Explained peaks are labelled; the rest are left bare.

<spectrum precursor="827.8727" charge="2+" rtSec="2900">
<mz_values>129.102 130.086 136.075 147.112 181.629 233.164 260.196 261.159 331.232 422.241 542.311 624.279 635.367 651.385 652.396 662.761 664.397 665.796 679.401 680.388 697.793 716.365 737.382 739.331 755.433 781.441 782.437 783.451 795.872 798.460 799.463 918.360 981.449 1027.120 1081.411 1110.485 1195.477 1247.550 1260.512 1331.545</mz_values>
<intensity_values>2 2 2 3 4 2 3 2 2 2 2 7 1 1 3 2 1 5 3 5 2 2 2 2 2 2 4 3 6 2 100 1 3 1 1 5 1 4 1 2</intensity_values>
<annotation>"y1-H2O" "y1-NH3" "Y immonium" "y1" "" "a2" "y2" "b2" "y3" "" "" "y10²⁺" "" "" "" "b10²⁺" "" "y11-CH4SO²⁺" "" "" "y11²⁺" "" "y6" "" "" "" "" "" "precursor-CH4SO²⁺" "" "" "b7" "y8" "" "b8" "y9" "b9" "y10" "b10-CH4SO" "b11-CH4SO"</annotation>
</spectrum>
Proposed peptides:
- IFM[+15.9949]HEEDYNEALK: very high, 99%
Modifications: oxidation on M3; Elemental formula: C73H107N17O25S; Error: -2.2 ppm; Protein's organism: Arabidopsis thaliana; Neutral mass: 1653.731 Da; Peptide ends: one end was not made by the enzyme; Order taken from the database: I1-F2, E6-D7

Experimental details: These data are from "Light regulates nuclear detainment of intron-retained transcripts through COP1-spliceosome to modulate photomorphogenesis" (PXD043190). Species of origin: Arabidopsis thaliana. Conditions of this sample: genotype: DCS2 overexpression (YFP tag); treatment: immunoprecipitation bait DCS2 (YFP tag). Proteins were cut into peptides with trypsin. Spectra were recorded on Orbitrap Fusion using HCD fragmentation.